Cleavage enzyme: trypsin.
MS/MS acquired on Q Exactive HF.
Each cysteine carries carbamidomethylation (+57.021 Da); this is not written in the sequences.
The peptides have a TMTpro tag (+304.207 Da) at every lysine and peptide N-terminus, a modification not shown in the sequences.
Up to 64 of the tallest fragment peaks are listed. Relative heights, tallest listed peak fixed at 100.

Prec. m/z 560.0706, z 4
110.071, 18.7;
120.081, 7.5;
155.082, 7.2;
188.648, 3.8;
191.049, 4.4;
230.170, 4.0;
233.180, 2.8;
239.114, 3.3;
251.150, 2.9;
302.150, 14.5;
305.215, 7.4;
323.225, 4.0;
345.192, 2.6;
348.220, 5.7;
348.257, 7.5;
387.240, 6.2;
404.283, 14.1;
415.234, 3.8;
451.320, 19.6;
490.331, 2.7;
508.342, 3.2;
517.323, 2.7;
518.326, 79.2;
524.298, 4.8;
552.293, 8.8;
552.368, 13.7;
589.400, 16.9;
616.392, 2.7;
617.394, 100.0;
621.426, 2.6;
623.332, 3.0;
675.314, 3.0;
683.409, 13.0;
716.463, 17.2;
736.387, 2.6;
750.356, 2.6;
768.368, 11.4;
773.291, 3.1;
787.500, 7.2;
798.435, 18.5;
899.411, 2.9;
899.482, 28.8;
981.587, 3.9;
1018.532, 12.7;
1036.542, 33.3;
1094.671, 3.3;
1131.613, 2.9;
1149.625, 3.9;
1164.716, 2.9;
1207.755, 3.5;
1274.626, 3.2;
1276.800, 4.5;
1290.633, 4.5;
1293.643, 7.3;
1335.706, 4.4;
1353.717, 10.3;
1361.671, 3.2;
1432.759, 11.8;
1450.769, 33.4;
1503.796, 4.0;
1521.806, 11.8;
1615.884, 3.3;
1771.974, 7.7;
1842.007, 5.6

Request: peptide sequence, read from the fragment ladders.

In neutral form, the 4+ precursor at m/z 560.0706 has a mass of 2236.253 Da.

y-ion ladder, read starting at the C-terminus, from H2O plus a proton (19.018):
y1 451.320: +432.302 = K(+304.21)
y2 552.368: +101.048 = T
y3 683.409: +131.041 = M
y4 798.435: +115.026 = D
y5 899.482: +101.047 = T
y6 1036.542: +137.060 = H
y7 1149.625: +113.083 = L/I
y9 1353.717: +204.092 = a gap consistent with F + G
y10 1450.769: +97.052 = P
y11 1521.806: +71.037 = A
Taking the last y ion from MH+ leaves 715.45 = a gap that this step does not resolve

b series read N-terminus first; origin at a proton (1.007):
b1 404.283: +403.276 = V with the terminal +304.21
b2 518.326: +114.043 = N
b3 617.394: +99.068 = V
b4 716.463: +99.069 = V
b5 787.500: +71.037 = A

So far the sequence reads VNVVAP<gap 204.092>LHTDMTK, with masses in place of the unread parts. L is written for L/I.

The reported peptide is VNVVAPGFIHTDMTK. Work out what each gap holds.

Gap 204.092 -> GF (204.090)
Total: 2236.254 Da calculated, 2236.253 Da from the precursor.

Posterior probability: 99%
Labelled peaks: {"imm H": 110.07, "imm F": 120.08, "int PG": 155.08, "int HT": 239.11, "int IH": 251.15, "int PGF": 302.15, "intact tag": 305.22, "b1": 404.28, "int PGFI": 415.23, "y1": 451.32, "a2": 490.33, "b2": 518.33, "int PGFIH": 552.29, "y2": 552.37, "a3": 589.40, "b3": 617.39, "y3": 683.41, "b4": 716.46, "b5": 787.50, "y4": 798.44, "y5": 899.48, "y6-18": 1018.53, "y6": 1036.54, "y7-18": 1131.61, "y7": 1149.63, "y9-18": 1335.71, "y9": 1353.72, "y10-18": 1432.76, "y10": 1450.77, "y11-18": 1503.80, "y11": 1521.81}